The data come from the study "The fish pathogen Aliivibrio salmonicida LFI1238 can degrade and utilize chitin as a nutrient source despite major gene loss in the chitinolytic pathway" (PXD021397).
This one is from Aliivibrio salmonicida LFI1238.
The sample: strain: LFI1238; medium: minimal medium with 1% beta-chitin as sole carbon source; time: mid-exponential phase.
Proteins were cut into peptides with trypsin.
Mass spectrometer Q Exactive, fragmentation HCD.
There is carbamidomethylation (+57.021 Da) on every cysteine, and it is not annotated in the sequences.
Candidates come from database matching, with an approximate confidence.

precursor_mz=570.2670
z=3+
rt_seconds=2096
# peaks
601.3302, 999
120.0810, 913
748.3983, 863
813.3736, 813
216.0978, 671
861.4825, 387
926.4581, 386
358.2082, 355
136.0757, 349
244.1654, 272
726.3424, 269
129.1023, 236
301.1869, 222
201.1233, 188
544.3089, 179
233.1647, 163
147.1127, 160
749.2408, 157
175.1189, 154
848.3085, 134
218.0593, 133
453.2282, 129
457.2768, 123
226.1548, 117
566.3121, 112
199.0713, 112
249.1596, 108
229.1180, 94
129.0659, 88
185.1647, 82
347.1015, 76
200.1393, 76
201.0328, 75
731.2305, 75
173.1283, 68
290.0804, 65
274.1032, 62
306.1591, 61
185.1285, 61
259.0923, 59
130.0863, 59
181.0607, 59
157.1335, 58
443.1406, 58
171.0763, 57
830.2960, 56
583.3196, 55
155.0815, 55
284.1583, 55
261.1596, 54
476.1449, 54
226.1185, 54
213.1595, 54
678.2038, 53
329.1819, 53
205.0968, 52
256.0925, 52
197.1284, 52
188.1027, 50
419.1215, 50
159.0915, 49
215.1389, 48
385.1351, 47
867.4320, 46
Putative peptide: GCEESDAVLFGSVGGPK
Probability correct: 99%
Elemental formula: C72H113N19O27S
Mass error: +1.0 ppm
Share of listed intensity explained: 59%
Protein match: 3-isopropylmalate dehydrogenase (leuB, B6ELJ9)
Residues: 65-81
Protein's organism: Aliivibrio salmonicida
Measured neutral mass: 1707.779 Da
Stretches of unproven order: G1-C2, S5-D6
Marked peaks: 147.1127: y1+ | 244.1654: y2+ | 301.1869: y3+ | 358.2082: y4+ | 457.2768: y5+ | 544.3089: y6+ | 601.3302: y7+ | 748.3983: y8+ | 861.4825: y9+ | 218.0593: b2+ | 347.1015: b3+ | 476.1449: b4+ | 678.2038: b6+ | 749.2408: b7+ | 848.3085: b8+ | 129.1023: y1-H2O+ | 130.0863: y1-NH3+ | 226.1548: y2-H2O+ | 284.1583: y3-NH3+ | 583.3196: y7-H2O+ | 731.2305: b7-H2O+ | 830.2960: b8-H2O+ | 155.0815: int(GP) | 185.1647: int(VL-CO) | 205.0968: int(FG) | 213.1595: int(VL) | 233.1647: int(LF-CO) | 256.0925: int(SDA-H2O) | 259.0923: int(EE) | 261.1596: int(LF) | 274.1032: int(SDA) | 290.0804: int(CE) | 419.1215: int(CEE) | 120.0810: imm F